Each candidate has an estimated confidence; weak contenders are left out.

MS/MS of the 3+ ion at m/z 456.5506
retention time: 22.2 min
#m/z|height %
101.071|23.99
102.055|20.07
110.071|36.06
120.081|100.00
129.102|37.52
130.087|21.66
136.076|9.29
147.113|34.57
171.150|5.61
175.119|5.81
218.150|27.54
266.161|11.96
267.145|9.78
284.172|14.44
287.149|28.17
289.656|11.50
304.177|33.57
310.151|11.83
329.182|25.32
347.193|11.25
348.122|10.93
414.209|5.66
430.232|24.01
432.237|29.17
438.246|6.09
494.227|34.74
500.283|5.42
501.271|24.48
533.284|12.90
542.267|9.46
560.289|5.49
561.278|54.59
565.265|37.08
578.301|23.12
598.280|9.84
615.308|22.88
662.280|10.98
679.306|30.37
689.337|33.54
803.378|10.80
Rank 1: FRQEQNAM[+15.9949]EAK, probability 99%
Modifications: oxidation on M8
Formula: C56H90N18O20S
Calculated mass: 1366.6299 Da
Error: +0.0 ppm
Backbone bonds with an ion: 9 of 10
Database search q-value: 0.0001
From protein: Acetyltransferase component of pyruvate dehydrogenase complex (VC_2413, Q9KPF5)
Species: Vibrio cholerae
Neutral mass: 1366.630 Da
Order not fixed by the main ion series: F1-R2
Peak annotations:
m/z 147.113: y1
m/z 218.150: y2
m/z 347.193: y3
m/z 494.227: y4
m/z 565.265: y5
m/z 679.306: y6
m/z 304.177: b2
m/z 432.237: b3
m/z 561.278: b4
m/z 689.337: b5
m/z 803.378: b6
m/z 129.102: y1-18
m/z 130.087: y1-17
m/z 329.182: y3-18
m/z 430.232: y4-64
m/z 615.308: y6-64
m/z 662.280: y6-17
m/z 287.149: b2-17
m/z 533.284: a4
m/z 348.122: AM[+15.9949]E internal
m/z 414.209: RQE internal
m/z 542.267: RQEQ internal
m/z 101.071: imm(Q)
m/z 102.055: imm(E)
m/z 120.081: imm(F)

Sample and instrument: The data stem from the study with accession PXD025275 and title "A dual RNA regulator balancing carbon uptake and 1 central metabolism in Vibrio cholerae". This one is from Vibrio cholerae O1 biovar El Tor str. N16961. Anti-FLAG co-immunoprecipitation from mid-log LB cultures; SP3 cleanup, reduction, alkylation, trypsin digestion; nanoLC on Acclaim PepMap C18 (50 cm) coupled to Q Exactive Plus; Proteome Discoverer SequestHT search. Recorded for this sample: material: cell lysate immunoprecipitate; genotype: wild type with SPA-tagged vcdP over-expression plasmid; treatment: anti-FLAG pull-down; medium: LB; time: mid-log phase. Proteins were proteolysed with trypsin. Spectra from Q Exactive Plus, fragmentation method HCD.